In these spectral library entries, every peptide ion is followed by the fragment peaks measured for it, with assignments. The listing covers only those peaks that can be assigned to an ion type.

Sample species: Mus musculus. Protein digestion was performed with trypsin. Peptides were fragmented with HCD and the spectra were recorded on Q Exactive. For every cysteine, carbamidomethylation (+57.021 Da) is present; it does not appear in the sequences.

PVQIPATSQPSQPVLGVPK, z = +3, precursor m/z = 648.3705
147.113=241[y1] 169.133=413[a2] 197.128=208[b2]
244.165=366[y2] 325.187=999[b3] 466.300=177[PVLGV internal]
511.305=227[y10^2+] 513.338=145[y5] 606.363=218[b6]
709.460=484[y7] 837.525=155[y8] 922.499=184[b9]
924.542=150[y9] 1021.607=593[y10]
Confidence: 0.99

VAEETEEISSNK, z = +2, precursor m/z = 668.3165
129.102=267[y1-H2O] 143.118=695[a2] 147.113=245[y1]
171.112=999[b2] 201.087=181[AE internal] 231.096=153[ET internal]
300.155=146[b3] 348.188=225[y3] 435.219=453[y4]
548.304=438[y5] 677.344=223[y6] 806.383=296[y7]
907.425=623[y8] 1036.472=321[y9] 1165.506=444[y10]
Confidence: 0.99

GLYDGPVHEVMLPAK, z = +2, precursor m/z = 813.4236
129.102=305[y1-H2O] 130.086=171[y1-NH3] 136.076=470[imm Y]
143.117=302[a2] 147.112=360[y1] 169.097=112[PA internal]
171.112=90[b2] 218.150=113[y2] 251.101=136[YD-CO internal]
279.098=103[YD internal] 297.191=81[y3-H2O] 315.202=999[y3]
428.290=114[y4] 462.751=102[y8^2+] 589.322=564[y11^2+]
646.835=117[y12^2+] 728.365=254[y13^2+] 804.919=128[p-NH3^2+]
924.505=112[y8] 968.448=106[b9] 1067.511=126[b10]
1198.559=149[b11] 1283.640=149[a12] 1292.677=118[y12]
1311.649=383[b12]
Confidence: 0.99